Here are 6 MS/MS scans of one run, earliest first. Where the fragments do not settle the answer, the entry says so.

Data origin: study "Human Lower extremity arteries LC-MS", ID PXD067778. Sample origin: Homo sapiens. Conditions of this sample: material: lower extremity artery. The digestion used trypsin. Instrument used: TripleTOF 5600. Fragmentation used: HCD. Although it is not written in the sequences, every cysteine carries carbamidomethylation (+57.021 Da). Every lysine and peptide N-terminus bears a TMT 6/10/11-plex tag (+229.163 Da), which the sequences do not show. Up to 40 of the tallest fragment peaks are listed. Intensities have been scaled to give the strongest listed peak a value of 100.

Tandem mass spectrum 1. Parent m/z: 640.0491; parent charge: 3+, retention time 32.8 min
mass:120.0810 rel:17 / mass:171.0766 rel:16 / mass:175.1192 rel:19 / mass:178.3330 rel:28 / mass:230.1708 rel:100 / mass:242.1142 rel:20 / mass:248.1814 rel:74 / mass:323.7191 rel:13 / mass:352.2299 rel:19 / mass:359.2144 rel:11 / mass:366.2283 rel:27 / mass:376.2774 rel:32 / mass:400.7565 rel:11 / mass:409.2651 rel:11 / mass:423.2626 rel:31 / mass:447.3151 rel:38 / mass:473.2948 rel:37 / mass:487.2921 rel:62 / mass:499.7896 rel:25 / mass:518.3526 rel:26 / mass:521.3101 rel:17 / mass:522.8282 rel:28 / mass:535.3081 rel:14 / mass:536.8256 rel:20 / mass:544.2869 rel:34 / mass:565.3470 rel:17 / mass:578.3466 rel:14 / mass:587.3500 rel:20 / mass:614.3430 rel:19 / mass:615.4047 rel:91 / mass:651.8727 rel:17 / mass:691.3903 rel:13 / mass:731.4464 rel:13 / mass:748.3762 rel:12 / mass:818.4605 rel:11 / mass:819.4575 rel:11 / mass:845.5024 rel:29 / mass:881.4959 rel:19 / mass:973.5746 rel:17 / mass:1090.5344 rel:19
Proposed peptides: {"EKEQVTEPAAK via the M+1 peak": "almost certain, 99%"}
Peak identities:
mass:120.0810 rel:17 id:none / mass:171.0766 rel:16 id:none / mass:175.1192 rel:19 id:none / mass:178.3330 rel:28 id:none / mass:230.1708 rel:100 id:whole tag / mass:242.1142 rel:20 id:none / mass:248.1814 rel:74 id:none / mass:323.7191 rel:13 id:none / mass:352.2299 rel:19 id:none / mass:359.2144 rel:11 id:b1 / mass:366.2283 rel:27 id:none / mass:376.2774 rel:32 id:y1 / mass:400.7565 rel:11 id:none / mass:409.2651 rel:11 id:none / mass:423.2626 rel:31 id:b3²⁺ / mass:447.3151 rel:38 id:y2 / mass:473.2948 rel:37 id:none / mass:487.2921 rel:62 id:b4²⁺ / mass:499.7896 rel:25 id:none / mass:518.3526 rel:26 id:y3 / mass:521.3101 rel:17 id:none / mass:522.8282 rel:28 id:none / mass:535.3081 rel:14 id:none / mass:536.8256 rel:20 id:b5²⁺ / mass:544.2869 rel:34 id:none / mass:565.3470 rel:17 id:none / mass:578.3466 rel:14 id:b6-H2O²⁺ / mass:587.3500 rel:20 id:b6²⁺ / mass:614.3430 rel:19 id:none / mass:615.4047 rel:91 id:y4 / mass:651.8727 rel:17 id:b7²⁺ / mass:691.3903 rel:13 id:b8-H2O²⁺ / mass:731.4464 rel:13 id:none / mass:748.3762 rel:12 id:none / mass:818.4605 rel:11 id:none / mass:819.4575 rel:11 id:none / mass:845.5024 rel:29 id:none / mass:881.4959 rel:19 id:none / mass:973.5746 rel:17 id:b4 / mass:1090.5344 rel:19 id:none

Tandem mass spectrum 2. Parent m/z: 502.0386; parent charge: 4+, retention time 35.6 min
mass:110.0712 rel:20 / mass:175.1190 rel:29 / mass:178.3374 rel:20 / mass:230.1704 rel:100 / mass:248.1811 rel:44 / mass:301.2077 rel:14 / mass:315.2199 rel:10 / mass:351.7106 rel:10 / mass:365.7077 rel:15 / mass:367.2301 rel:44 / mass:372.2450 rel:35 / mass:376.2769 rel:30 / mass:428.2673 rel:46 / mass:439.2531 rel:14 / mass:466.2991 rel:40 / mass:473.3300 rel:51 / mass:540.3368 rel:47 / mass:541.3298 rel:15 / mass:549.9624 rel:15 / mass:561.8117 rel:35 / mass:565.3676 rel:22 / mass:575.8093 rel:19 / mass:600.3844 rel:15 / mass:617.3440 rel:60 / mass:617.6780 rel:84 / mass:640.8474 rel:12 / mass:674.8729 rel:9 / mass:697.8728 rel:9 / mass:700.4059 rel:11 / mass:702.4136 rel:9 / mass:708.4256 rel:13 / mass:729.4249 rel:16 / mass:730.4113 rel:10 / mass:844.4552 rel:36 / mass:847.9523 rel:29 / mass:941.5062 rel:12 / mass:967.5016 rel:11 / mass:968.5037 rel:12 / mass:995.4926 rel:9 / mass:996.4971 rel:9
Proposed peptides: {"AAPAPAPPPEPERPK plus a sodium ion in place of a proton (+21.982 Da), site not determined": "highly likely, 90%"}
Peak identities:
mass:110.0712 rel:20 id:none / mass:175.1190 rel:29 id:none / mass:178.3374 rel:20 id:none / mass:230.1704 rel:100 id:whole tag / mass:248.1811 rel:44 id:none / mass:301.2077 rel:14 id:b1 / mass:315.2199 rel:10 id:y3²⁺ / mass:351.7106 rel:10 id:none / mass:365.7077 rel:15 id:none / mass:367.2301 rel:44 id:none / mass:372.2450 rel:35 id:b2 / mass:376.2769 rel:30 id:y1 / mass:428.2673 rel:46 id:y5²⁺ / mass:439.2531 rel:14 id:none / mass:466.2991 rel:40 id:none / mass:473.3300 rel:51 id:y2 / mass:540.3368 rel:47 id:b4 / mass:541.3298 rel:15 id:none / mass:549.9624 rel:15 id:none / mass:561.8117 rel:35 id:none / mass:565.3676 rel:22 id:none / mass:575.8093 rel:19 id:none / mass:600.3844 rel:15 id:none / mass:617.3440 rel:60 id:none / mass:617.6780 rel:84 id:none / mass:640.8474 rel:12 id:y9-NH3²⁺ / mass:674.8729 rel:9 id:none / mass:697.8728 rel:9 id:none / mass:700.4059 rel:11 id:none / mass:702.4136 rel:9 id:none / mass:708.4256 rel:13 id:b6 / mass:729.4249 rel:16 id:none / mass:730.4113 rel:10 id:none / mass:844.4552 rel:36 id:y14-NH3²⁺ / mass:847.9523 rel:29 id:none / mass:941.5062 rel:12 id:none / mass:967.5016 rel:11 id:none / mass:968.5037 rel:12 id:none / mass:995.4926 rel:9 id:none / mass:996.4971 rel:9 id:none

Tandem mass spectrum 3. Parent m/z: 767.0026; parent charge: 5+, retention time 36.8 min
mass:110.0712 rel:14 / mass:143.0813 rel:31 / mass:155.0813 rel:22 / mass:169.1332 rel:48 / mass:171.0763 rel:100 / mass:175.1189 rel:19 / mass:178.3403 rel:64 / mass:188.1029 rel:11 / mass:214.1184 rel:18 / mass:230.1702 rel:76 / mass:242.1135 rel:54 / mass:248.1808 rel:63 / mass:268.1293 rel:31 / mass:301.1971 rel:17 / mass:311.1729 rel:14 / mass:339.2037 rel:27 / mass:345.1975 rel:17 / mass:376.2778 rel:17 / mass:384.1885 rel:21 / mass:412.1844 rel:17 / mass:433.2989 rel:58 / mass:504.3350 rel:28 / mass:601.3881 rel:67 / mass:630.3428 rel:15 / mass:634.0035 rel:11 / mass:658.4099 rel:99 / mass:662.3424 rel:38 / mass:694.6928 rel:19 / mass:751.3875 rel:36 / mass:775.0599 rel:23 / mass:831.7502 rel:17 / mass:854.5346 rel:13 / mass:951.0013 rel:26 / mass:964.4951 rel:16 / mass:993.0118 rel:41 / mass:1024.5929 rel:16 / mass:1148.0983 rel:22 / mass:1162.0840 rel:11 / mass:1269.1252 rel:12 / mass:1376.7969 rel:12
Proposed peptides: {"DGSPGGKGDRGEN[+0.9840]GSPGAPGAPGHPGPPGPVGPAGK": "about even, 60%"}
Peak identities:
mass:110.0712 rel:14 id:imm H / mass:143.0813 rel:31 id:none / mass:155.0813 rel:22 id:none / mass:169.1332 rel:48 id:none / mass:171.0763 rel:100 id:none / mass:175.1189 rel:19 id:none / mass:178.3403 rel:64 id:none / mass:188.1029 rel:11 id:none / mass:214.1184 rel:18 id:none / mass:230.1702 rel:76 id:whole tag / mass:242.1135 rel:54 id:GSP internal / mass:248.1808 rel:63 id:none / mass:268.1293 rel:31 id:none / mass:301.1971 rel:17 id:y4²⁺ / mass:311.1729 rel:14 id:GPVG internal / mass:339.2037 rel:27 id:none / mass:345.1975 rel:17 id:b1 / mass:376.2778 rel:17 id:y1 / mass:384.1885 rel:21 id:none / mass:412.1844 rel:17 id:none / mass:433.2989 rel:58 id:y2 / mass:504.3350 rel:28 id:y3 / mass:601.3881 rel:67 id:y4 / mass:630.3428 rel:15 id:none / mass:634.0035 rel:11 id:none / mass:658.4099 rel:99 id:y5 / mass:662.3424 rel:38 id:none / mass:694.6928 rel:19 id:none / mass:751.3875 rel:36 id:none / mass:775.0599 rel:23 id:none / mass:831.7502 rel:17 id:none / mass:854.5346 rel:13 id:y7 / mass:951.0013 rel:26 id:none / mass:964.4951 rel:16 id:none / mass:993.0118 rel:41 id:none / mass:1024.5929 rel:16 id:none / mass:1148.0983 rel:22 id:none / mass:1162.0840 rel:11 id:none / mass:1269.1252 rel:12 id:none / mass:1376.7969 rel:12 id:none

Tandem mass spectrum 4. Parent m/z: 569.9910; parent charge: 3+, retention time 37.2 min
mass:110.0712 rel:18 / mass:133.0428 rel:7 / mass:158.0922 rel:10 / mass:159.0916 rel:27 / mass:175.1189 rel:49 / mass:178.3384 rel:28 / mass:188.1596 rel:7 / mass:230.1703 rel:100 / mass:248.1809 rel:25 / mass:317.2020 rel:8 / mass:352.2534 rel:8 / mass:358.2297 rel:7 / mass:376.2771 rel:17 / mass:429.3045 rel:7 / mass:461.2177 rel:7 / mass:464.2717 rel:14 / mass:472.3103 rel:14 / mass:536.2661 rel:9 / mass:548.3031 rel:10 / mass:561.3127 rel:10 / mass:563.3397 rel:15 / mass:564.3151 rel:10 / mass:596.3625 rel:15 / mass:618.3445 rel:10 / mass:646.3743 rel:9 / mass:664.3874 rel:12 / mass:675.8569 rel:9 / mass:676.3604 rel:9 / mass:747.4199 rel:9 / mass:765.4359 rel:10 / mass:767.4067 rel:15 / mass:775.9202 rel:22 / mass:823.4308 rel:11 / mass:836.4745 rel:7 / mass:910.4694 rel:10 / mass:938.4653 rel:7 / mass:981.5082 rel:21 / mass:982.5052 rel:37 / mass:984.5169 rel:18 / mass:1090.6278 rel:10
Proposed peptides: {"HRPELIDYGK with a sodium ion in place of a proton (+21.982 Da) (unlocalised)": "less likely, 20%", "ARERSDTFINLR via the M+1 peak": "less likely, 5%"}
Peak identities under the best match:
mass:110.0712 rel:18 id:imm H / mass:133.0428 rel:7 id:none / mass:158.0922 rel:10 id:none / mass:159.0916 rel:27 id:none / mass:175.1189 rel:49 id:none / mass:178.3384 rel:28 id:none / mass:188.1596 rel:7 id:none / mass:230.1703 rel:100 id:whole tag / mass:248.1809 rel:25 id:none / mass:317.2020 rel:8 id:none / mass:352.2534 rel:8 id:none / mass:358.2297 rel:7 id:none / mass:376.2771 rel:17 id:y1 / mass:429.3045 rel:7 id:none / mass:461.2177 rel:7 id:none / mass:464.2717 rel:14 id:none / mass:472.3103 rel:14 id:none / mass:536.2661 rel:9 id:none / mass:548.3031 rel:10 id:none / mass:561.3127 rel:10 id:none / mass:563.3397 rel:15 id:none / mass:564.3151 rel:10 id:parent-NH3³⁺ / mass:596.3625 rel:15 id:y3 / mass:618.3445 rel:10 id:none / mass:646.3743 rel:9 id:none / mass:664.3874 rel:12 id:none / mass:675.8569 rel:9 id:none / mass:676.3604 rel:9 id:none / mass:747.4199 rel:9 id:none / mass:765.4359 rel:10 id:none / mass:767.4067 rel:15 id:none / mass:775.9202 rel:22 id:none / mass:823.4308 rel:11 id:none / mass:836.4745 rel:7 id:none / mass:910.4694 rel:10 id:none / mass:938.4653 rel:7 id:none / mass:981.5082 rel:21 id:none / mass:982.5052 rel:37 id:none / mass:984.5169 rel:18 id:none / mass:1090.6278 rel:10 id:none

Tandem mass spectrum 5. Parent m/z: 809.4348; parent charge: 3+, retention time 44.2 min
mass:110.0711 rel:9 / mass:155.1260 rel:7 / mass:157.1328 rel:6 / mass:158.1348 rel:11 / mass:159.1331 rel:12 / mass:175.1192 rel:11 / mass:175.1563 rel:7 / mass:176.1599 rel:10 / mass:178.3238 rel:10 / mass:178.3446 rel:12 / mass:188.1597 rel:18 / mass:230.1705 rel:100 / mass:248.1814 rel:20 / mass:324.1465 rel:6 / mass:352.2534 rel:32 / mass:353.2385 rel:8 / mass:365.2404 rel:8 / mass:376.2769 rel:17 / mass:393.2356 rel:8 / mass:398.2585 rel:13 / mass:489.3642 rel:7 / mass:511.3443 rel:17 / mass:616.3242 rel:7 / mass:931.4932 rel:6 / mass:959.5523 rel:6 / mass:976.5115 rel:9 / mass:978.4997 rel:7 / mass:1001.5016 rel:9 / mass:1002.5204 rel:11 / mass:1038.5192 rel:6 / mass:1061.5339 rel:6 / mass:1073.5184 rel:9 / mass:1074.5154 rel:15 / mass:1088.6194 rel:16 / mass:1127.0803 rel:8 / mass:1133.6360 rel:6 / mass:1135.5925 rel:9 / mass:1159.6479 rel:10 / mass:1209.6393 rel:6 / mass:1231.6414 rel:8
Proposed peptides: {"YSQKEDRYEEEIK with a sodium ion in place of a proton (+21.982 Da); the site is not settled": "about even, 40%"}
Peak identities:
mass:110.0711 rel:9 id:none / mass:155.1260 rel:7 id:none / mass:157.1328 rel:6 id:none / mass:158.1348 rel:11 id:none / mass:159.1331 rel:12 id:none / mass:175.1192 rel:11 id:none / mass:175.1563 rel:7 id:none / mass:176.1599 rel:10 id:none / mass:178.3238 rel:10 id:none / mass:178.3446 rel:12 id:none / mass:188.1597 rel:18 id:none / mass:230.1705 rel:100 id:whole tag / mass:248.1814 rel:20 id:none / mass:324.1465 rel:6 id:none / mass:352.2534 rel:32 id:none / mass:353.2385 rel:8 id:none / mass:365.2404 rel:8 id:a1 / mass:376.2769 rel:17 id:y1 / mass:393.2356 rel:8 id:b1 / mass:398.2585 rel:13 id:none / mass:489.3642 rel:7 id:y2 / mass:511.3443 rel:17 id:none / mass:616.3242 rel:7 id:b6²⁺ / mass:931.4932 rel:6 id:none / mass:959.5523 rel:6 id:none / mass:976.5115 rel:9 id:none / mass:978.4997 rel:7 id:none / mass:1001.5016 rel:9 id:none / mass:1002.5204 rel:11 id:none / mass:1038.5192 rel:6 id:none / mass:1061.5339 rel:6 id:none / mass:1073.5184 rel:9 id:none / mass:1074.5154 rel:15 id:none / mass:1088.6194 rel:16 id:none / mass:1127.0803 rel:8 id:none / mass:1133.6360 rel:6 id:none / mass:1135.5925 rel:9 id:none / mass:1159.6479 rel:10 id:none / mass:1209.6393 rel:6 id:none / mass:1231.6414 rel:8 id:b6

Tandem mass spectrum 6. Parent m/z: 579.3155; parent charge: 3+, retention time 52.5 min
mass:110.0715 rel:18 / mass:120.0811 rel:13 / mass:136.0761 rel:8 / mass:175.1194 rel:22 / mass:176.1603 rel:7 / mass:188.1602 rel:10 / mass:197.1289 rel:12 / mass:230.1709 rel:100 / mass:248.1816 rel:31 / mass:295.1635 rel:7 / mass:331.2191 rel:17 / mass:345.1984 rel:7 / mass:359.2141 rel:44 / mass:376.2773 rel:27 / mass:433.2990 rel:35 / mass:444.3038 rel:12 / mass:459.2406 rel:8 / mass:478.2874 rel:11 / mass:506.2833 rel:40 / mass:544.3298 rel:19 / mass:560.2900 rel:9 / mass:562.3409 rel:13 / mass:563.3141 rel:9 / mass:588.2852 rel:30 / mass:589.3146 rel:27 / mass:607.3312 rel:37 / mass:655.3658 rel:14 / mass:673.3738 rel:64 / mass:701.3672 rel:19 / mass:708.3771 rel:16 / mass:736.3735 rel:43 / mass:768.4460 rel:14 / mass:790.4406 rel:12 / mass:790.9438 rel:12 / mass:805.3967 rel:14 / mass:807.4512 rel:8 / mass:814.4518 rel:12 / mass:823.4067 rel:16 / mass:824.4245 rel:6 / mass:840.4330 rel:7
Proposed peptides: {"EFTESQLQE[-18.0106]GK": "less likely, 35%", "EFTES[-18.0106]QLQEGK": "less likely, 30%"}
Peak identities under the best match:
mass:110.0715 rel:18 id:none / mass:120.0811 rel:13 id:imm F / mass:136.0761 rel:8 id:none / mass:175.1194 rel:22 id:none / mass:176.1603 rel:7 id:none / mass:188.1602 rel:10 id:none / mass:197.1289 rel:12 id:none / mass:230.1709 rel:100 id:whole tag / mass:248.1816 rel:31 id:none / mass:295.1635 rel:7 id:none / mass:331.2191 rel:17 id:a1 / mass:345.1984 rel:7 id:none / mass:359.2141 rel:44 id:b1 / mass:376.2773 rel:27 id:y1 / mass:433.2990 rel:35 id:y2 / mass:444.3038 rel:12 id:none / mass:459.2406 rel:8 id:none / mass:478.2874 rel:11 id:a2 / mass:506.2833 rel:40 id:b2 / mass:544.3298 rel:19 id:y3 / mass:560.2900 rel:9 id:none / mass:562.3409 rel:13 id:none / mass:563.3141 rel:9 id:none / mass:588.2852 rel:30 id:none / mass:589.3146 rel:27 id:b3-H2O / mass:607.3312 rel:37 id:b3 / mass:655.3658 rel:14 id:y4-NH3 / mass:673.3738 rel:64 id:none / mass:701.3672 rel:19 id:none / mass:708.3771 rel:16 id:a4 / mass:736.3735 rel:43 id:b4 / mass:768.4460 rel:14 id:y5-NH3 / mass:790.4406 rel:12 id:none / mass:790.9438 rel:12 id:none / mass:805.3967 rel:14 id:b5-H2O / mass:807.4512 rel:8 id:none / mass:814.4518 rel:12 id:none / mass:823.4067 rel:16 id:b5 / mass:824.4245 rel:6 id:none / mass:840.4330 rel:7 id:none